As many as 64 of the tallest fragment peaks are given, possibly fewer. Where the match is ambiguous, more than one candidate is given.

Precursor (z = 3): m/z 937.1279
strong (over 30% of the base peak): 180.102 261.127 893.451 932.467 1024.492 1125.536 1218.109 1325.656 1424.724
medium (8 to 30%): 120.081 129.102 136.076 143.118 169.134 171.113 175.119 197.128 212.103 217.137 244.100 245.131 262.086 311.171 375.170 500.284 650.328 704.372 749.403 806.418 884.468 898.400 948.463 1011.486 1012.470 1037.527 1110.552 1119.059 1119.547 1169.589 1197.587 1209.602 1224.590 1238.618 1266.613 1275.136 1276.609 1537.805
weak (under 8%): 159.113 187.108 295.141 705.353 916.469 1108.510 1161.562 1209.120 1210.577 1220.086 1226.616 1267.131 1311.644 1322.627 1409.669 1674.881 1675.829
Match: LM[Oxidation]NPTYGDLNHLVSLTMSGVTTC[Carbamidomethyl]LR (confidence 0.99)
Modifications: oxidation on M2 and carbamidomethylation on C23; Formula: C119H197N33O39S3; Theoretical neutral mass: 2808.3609 Da; Intensity explained: 59%; Backbone bonds with an ion: 17 of 24; Neutral mass: 2808.362 Da; Stretches of unproven order: L1-M2, G7-N10, T21-L24
Ions assigned: 261.127 [b(2)], 1325.656 [y(12)], 1125.536 [y(10)], 893.451 [y(8)], 1218.109 [y(22)^2+], 1424.724 [y(13)], 1024.492 [y(9)], 175.119 [y(1)], 806.418 [y(7)], 650.328 [y(5)], 375.170 [b(3)], 1275.136 [y(23)^2+], 1537.805 [y(14)], 136.076 [immonium Y], 197.128 [b(2)-CH4SO], 749.403 [y(6)], 1110.552 [y(20)-NH3^2+], 1238.618 [y(11)], 311.171 [b(3)-CH4SO], 1209.602 [y(22)-NH3^2+], 1037.527 [y(19)^2+], 262.086 [M[Oxidation]N internal], 1266.613 [y(23)-NH3^2+], 212.103 [NP internal], 1169.589 [y(21)^2+], 1119.059 [y(20)^2+], 159.113 [VS-CO internal], 1674.881 [y(15)], 187.108 [VS internal], 1108.510 [y(10)-NH3]

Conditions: Proteolysis: trypsin. Instrument for these spectra: Q Exactive HF.